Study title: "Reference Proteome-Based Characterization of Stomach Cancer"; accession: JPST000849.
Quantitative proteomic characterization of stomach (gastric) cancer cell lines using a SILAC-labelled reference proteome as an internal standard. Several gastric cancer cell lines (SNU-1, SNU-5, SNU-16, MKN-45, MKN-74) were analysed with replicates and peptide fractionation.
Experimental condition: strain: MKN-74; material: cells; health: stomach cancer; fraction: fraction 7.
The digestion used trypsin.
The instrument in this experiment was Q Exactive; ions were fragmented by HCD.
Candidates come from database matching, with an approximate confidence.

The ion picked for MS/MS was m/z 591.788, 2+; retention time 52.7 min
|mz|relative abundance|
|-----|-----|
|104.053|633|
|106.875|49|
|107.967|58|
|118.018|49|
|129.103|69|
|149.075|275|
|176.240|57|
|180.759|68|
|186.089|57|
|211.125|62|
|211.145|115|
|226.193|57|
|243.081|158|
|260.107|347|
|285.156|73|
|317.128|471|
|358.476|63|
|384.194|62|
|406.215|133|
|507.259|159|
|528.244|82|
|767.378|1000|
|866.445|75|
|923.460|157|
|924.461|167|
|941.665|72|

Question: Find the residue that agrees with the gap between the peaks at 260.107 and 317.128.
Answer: The residue mass of glycine (G) is 57.021, which matches the gap of 57.021.

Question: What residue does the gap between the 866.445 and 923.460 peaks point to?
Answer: Measured gap 57.015 versus residue mass 57.021: a match to glycine (G).

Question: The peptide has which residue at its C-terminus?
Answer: Lysine (K).

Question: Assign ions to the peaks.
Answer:
* 406.215 = y4
* 507.259 = y5
* 767.378 = y7
* 384.194 = y7^2
* 866.445 = y8
* 923.460 = y9
* 260.107 = b2
* 317.128 = b3
* 129.103 = y1-H2O
* 243.081 = b2-NH3
* 186.089 = int(QG)
* 285.156 = int(QGV)
* 104.053 = M immonium
* 924.461 = y9 isotope

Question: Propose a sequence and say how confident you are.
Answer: MQGVPYTAGMK
Confidence: 0.99

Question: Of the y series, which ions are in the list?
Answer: y4, y5, y7, y8 and y9.

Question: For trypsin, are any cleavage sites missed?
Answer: Count: 0.

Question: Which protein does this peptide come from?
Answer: Epithelial splicing regulatory protein 2 (ESRP2, Q9H6T0), residues 678 to 688.

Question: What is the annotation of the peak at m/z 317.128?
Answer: The ion at m/z 317.128 is b3, corresponding to the first 3 residues (MQG), charge 1+.